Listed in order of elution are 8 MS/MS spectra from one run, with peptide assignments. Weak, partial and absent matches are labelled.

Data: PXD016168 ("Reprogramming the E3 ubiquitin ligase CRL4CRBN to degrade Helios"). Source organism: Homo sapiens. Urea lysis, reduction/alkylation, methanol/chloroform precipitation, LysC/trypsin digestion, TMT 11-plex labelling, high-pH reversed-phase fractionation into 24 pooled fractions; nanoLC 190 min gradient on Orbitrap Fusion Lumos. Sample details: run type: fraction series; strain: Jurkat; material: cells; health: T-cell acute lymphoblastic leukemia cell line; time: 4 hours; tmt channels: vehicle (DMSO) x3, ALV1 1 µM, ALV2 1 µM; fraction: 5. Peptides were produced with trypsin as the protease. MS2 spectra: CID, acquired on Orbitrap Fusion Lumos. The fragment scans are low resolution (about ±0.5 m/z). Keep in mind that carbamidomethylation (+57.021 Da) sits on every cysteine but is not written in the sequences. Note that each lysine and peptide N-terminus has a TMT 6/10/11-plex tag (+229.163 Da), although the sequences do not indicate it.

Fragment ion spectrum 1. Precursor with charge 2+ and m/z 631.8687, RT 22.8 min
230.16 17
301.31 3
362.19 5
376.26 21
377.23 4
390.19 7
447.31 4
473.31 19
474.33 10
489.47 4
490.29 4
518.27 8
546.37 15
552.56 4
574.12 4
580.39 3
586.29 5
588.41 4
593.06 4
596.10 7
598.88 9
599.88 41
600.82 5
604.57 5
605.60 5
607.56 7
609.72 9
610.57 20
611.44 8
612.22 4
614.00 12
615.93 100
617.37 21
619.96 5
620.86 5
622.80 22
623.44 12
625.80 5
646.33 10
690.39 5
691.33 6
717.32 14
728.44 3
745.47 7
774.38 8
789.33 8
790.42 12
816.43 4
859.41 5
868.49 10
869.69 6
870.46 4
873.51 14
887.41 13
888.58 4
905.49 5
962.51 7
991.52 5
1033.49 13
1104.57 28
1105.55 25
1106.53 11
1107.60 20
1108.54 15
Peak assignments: y1 +K (376.26), y2 +I (489.47), y3 +G (546.37), y4 +A (617.37), y5 +Q (745.47), y6 +A (816.43), y7 +G (873.51), b1 +C (390.19), b2 +G (447.31), b3 +A (518.27), b4 +Q (646.33), b5 +A (717.32), b6 +G (774.38), b7 +I (887.41), y5-17 (728.44), a1 (362.19), a7 (859.41), precursor-18^2 (622.80), y1 13C (377.23), b7 13C (888.58)
Best hit: CGAQAGIK
Match confidence: high, 99%
Precursor mass error: +0.8 ppm
Species: Homo sapiens

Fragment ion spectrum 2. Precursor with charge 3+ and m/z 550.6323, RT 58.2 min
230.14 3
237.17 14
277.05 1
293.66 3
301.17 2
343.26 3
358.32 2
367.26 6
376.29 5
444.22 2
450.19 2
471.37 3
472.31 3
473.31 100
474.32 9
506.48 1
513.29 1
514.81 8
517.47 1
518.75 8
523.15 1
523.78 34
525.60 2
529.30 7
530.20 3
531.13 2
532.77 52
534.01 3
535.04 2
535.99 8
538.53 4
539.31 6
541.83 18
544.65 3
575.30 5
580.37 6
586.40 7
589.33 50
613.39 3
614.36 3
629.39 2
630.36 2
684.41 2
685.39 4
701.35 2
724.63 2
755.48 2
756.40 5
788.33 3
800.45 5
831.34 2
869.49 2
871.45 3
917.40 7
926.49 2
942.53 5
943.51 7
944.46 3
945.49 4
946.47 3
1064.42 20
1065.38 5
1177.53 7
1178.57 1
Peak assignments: y1 +K (376.29), y2 +P (473.31), y2^2 (237.17), y4^2 +M[Oxidation]L (367.26), b1 +L (343.26), b2 +Q (471.37), b4 +DD (701.35), b5 +S (788.33), b6 +E (917.40), b7 +M[Oxidation] (1064.42), b8 +L (1177.53), b8^2 (589.33), b4-17 (684.41), b7-18^2 or y7-18^2 (523.78), y7^2 or b7^2 (532.77), y2 13C (474.32), b7 13C (1065.38), b8 13C (1178.57)
Best hit: LQDDSEM[Oxidation]LPK
Match confidence: high, 99%
Precursor mass error: +0.2 ppm
Species: Homo sapiens

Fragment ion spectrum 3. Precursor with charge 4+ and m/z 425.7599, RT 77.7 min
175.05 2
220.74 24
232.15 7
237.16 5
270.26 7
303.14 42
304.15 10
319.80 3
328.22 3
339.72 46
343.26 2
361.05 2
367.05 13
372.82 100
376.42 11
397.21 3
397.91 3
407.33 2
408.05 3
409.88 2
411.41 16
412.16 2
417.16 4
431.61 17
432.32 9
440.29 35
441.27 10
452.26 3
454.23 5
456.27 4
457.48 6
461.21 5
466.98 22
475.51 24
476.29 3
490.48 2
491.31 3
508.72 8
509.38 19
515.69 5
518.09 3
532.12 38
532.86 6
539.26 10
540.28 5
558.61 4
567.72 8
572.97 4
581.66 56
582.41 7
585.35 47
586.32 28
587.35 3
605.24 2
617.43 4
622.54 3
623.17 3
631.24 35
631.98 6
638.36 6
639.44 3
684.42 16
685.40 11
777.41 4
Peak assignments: y1 +R (175.05), y2 +G (232.15), y3 +A (303.14), y4^2 +H (220.74), y5 +V (539.26), y6 +V (638.36), y6^2 (319.80), y7^2 +L (376.42), y9^2 +HQ (508.72), y9^3 (339.72), y10^3 +V (372.82), b1 +L (343.26), b2 +L (456.27), b3 +E (585.35), b4 +V (684.42), b5^2 +H (411.41), b6^2 +Q (475.51), b7^2 +L (532.12), b8^2 +V (581.66), b9^2 +V (631.24), y4 or y8^2 (440.29), b10^3 or b6-17^2 (466.98), y5 13C (540.28), y6 13C (639.44)
Best hit: LLEVHQLVVHAGR
Match confidence: high, 99%
Precursor mass error: +0.5 ppm
Species: Homo sapiens

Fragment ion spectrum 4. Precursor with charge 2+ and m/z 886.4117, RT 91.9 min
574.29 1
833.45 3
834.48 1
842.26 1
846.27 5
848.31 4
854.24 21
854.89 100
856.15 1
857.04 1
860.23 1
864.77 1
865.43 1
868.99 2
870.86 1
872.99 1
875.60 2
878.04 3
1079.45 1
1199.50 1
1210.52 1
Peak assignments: b5-17 (848.31)
Best hit: NTEMCNVM[Oxidation]MQLR
Match confidence: very low, 30%
Not ruled out: NTEMCNVMM[Oxidation]QLR [very low, 25%]

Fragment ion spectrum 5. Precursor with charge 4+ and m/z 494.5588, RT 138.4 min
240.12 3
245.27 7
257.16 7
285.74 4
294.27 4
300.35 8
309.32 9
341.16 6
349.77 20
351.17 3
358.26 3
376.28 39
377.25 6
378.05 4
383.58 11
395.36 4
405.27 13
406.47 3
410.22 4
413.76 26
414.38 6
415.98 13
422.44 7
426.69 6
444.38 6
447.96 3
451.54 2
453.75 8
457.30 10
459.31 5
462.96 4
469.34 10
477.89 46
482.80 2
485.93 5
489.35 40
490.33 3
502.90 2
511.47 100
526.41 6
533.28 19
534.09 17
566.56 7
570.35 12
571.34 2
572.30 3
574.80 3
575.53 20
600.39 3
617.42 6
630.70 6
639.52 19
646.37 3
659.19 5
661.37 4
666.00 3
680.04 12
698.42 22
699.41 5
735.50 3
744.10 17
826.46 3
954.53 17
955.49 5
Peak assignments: y1 +K (376.28), y2 +I (489.35), y3 +Q (617.42), y3^2 (309.32), y6^2 +PPL (462.96), y7^2 +P (511.47), y8^2 +Q (575.53), y9^2 +Q (639.52), b2 +IN (457.30), b3 +L (570.35), b4 +Q (698.42), b4^2 (349.77), b5 +Q (826.46), b5^2 (413.76), b6 +Q (954.53), b6^2 (477.89), b10^2 (680.04), b11^2 +Q (744.10), y1-18 (358.26), y3-17 (600.39), y1 13C (377.25), y2 13C (490.33), b3 13C (571.34), b4 13C (699.41), b6 13C (955.49)
Best hit: INLQQQPPPLQIK
Match confidence: high, 99%
Precursor mass error: +1.5 ppm
Species: Homo sapiens

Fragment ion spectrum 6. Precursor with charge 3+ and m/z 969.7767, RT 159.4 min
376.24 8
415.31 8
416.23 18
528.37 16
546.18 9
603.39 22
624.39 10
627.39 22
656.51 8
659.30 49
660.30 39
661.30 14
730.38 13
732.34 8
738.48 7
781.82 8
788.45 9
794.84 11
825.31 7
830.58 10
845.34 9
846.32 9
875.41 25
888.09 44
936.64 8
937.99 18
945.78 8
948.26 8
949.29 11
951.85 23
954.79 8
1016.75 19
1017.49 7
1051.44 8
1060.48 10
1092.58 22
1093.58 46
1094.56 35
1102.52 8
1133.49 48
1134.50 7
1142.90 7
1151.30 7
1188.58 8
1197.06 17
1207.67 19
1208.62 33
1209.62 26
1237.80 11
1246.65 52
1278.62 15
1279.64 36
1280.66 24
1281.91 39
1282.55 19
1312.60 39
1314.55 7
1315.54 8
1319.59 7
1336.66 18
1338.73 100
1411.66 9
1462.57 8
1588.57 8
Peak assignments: y4 (416.23), y7 +CLV (788.45), y8 +S (875.41), y10 +NL (1102.52), y12 +GC (1319.59), y14^2 +NE (781.82), y16^2 +PD (888.09), b8 (1133.49), b11^2 +PDN (730.38), b12 +E (1588.57), b12^2 (794.84), b16^2 (1016.75), b17^2 +S (1060.48), b19^2 +CL (1197.06), b20^2 +V (1246.65), b21^2 +A (1281.91), b22^2 +I (1338.73), y15-18^2 (830.58), b17-18^2 (1051.44), b20-18^2 (1237.80), b8 13C (1134.50)
Best hit: MGLDEDNEPDNEGCNLSCLVAIGR
Match confidence: fairly high, 90%
Precursor mass error: +1.2 ppm
Species: Homo sapiens

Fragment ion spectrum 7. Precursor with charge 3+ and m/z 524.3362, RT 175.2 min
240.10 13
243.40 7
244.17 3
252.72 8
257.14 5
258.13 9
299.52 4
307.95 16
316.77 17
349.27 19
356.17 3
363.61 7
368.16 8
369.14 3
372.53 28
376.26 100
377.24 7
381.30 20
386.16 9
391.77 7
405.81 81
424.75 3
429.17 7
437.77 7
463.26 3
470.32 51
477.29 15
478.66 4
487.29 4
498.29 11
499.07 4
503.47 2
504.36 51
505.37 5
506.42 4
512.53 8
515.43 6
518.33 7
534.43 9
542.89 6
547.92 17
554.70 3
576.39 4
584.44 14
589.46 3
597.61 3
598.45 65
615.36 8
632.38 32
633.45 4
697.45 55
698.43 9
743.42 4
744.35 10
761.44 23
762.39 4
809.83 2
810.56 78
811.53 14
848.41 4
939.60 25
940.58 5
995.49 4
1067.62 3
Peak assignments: y1 +K (376.26), y2 +Q (504.36), y2^2 (252.72), y3 +Q (632.38), y3^2 (316.77), y4 +E (761.44), y4^2 (381.30), y5^2 +I (437.77), b3 +LLQ (584.44), b4 +L (697.45), b4^2 (349.27), b5 +I (810.56), b5^2 (405.81), b6 +E (939.60), b6^2 (470.32), b7 +Q (1067.62), b7^2 (534.43), b8^2 +Q (598.45), y2-17 (487.29), y4-18 (743.42), y1 13C (377.24), y2 13C (505.37), y3 13C (633.45), b4 13C (698.43), y4 13C (762.39), b5 13C (811.53), b6 13C (940.58)
Best hit: LLQLIEQQK
Match confidence: high, 99%
Precursor mass error: +0.5 ppm
Species: Homo sapiens

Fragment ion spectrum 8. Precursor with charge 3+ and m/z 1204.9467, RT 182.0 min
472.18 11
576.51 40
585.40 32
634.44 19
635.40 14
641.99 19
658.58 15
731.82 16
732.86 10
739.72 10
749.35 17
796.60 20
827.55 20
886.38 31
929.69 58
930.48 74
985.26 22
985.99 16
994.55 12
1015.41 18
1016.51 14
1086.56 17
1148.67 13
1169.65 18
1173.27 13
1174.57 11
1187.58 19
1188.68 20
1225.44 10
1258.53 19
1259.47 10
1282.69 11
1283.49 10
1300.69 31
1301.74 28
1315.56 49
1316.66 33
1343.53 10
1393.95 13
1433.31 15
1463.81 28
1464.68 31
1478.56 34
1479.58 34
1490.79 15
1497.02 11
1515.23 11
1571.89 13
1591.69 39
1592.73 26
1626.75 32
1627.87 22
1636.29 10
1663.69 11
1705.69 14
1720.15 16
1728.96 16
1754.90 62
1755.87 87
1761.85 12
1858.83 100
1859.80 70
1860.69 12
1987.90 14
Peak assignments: y5 (634.44), y6 +D (749.35), y7 +H (886.38), y8 +E (1015.41), y11 +GSV (1258.53), y12 +G (1315.56), y13 +Y (1478.56), y13^2 (739.72), y14 +L (1591.69), y14^2 (796.60), y16 +GL (1761.85), y17 +P (1858.83), y24^2 (1343.53), y25^2 +T (1393.95), y29^2 (1636.29), b2 +IE (472.18), b3 +I (585.40), b5 +NQ (827.55), b8 +TGT (1086.56), b9 +T (1187.58), b10 +L (1300.69), b11 +Y (1463.81), b12 +Y (1626.75), b13 +Q (1754.90), b28^2 (1663.69), b29^2 +L (1720.15), b10-18 (1282.69), y25^3 or y17^2 (929.69), y8 13C (1016.51), y11 13C (1259.47), b10 13C (1301.74), y12 13C (1316.66), b11 13C (1464.68), y13 13C (1479.58), y14 13C (1592.73), b12 13C (1627.87), y17 13C (1859.80)
Best hit: IEINQTGTTLYYQPGLLYGGSVEHDCSVLR
Match confidence: high, 99%
Precursor mass error: +1.4 ppm
Species: Homo sapiens